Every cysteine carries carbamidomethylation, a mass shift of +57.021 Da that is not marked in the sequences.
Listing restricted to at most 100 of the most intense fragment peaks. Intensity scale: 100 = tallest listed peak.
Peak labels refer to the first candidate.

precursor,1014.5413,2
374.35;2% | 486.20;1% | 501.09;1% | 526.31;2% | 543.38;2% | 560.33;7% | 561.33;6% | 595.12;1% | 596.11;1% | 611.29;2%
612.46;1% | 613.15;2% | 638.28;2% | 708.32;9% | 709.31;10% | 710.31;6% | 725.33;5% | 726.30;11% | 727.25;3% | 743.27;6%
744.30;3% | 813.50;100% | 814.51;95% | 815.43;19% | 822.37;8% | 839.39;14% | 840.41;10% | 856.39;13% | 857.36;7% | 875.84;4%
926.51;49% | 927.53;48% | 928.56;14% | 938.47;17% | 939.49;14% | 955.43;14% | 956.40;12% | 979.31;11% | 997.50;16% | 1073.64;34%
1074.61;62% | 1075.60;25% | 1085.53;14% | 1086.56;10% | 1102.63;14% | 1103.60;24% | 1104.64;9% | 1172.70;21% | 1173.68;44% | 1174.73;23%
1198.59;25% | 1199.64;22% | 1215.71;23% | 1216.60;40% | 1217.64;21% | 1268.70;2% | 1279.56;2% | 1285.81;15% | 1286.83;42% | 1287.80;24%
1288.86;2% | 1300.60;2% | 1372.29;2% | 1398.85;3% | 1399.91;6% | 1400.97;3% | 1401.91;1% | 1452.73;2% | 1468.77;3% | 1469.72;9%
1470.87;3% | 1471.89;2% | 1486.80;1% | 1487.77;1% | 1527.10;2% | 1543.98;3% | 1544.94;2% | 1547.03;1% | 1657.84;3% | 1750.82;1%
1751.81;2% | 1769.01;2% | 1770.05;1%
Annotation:
374.35,y3
560.33,y5
813.50,y8
926.51,y9
1073.64,y10
1172.70,y11
1285.81,y12
1398.85,y13
979.31,y19²⁺
743.27,b8
856.39,b9
955.43,b10
1102.63,b11
1215.71,b12
1468.77,b15
725.33,b8-H2O
726.30,b8-NH3
839.39,b9-NH3
938.47,b10-NH3
1085.53,b11-NH3
1198.59,b12-NH3
1074.61,a11
727.25,b8-NH3 M+1
744.30,b8 M+1
857.36,b9 M+1
1086.56,b11-NH3 M+1
1199.64,b12-NH3 M+1
ID: AANDNGSIIVFLPGVGEINK 0.99
Modified residues: none
Elemental formula: C90H146N24O29
Monoisotopic mass: 2027.0688 Da
Error: -0.3 ppm
Share of listed intensity explained: 46%
Species: Saccharomyces cerevisiae
Residues whose order the peaks leave open: A2-S7, P13-V15, G16-E17, I18-K20

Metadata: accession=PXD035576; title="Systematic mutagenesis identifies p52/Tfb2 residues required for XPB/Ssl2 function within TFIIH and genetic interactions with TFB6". Organism(s): Saccharomyces cerevisiae. Sample details: material: Rad3-protein A immunoprecipitate (TFIIH) from whole-cell extract; medium: CSM minus leucine; extract: IgG pull-down, TEV elution, trypsin digest. Peptides were generated by digestion with trypsin. Spectra from Orbitrap Eclipse. Expect fragment mass errors of up to 0.5 m/z.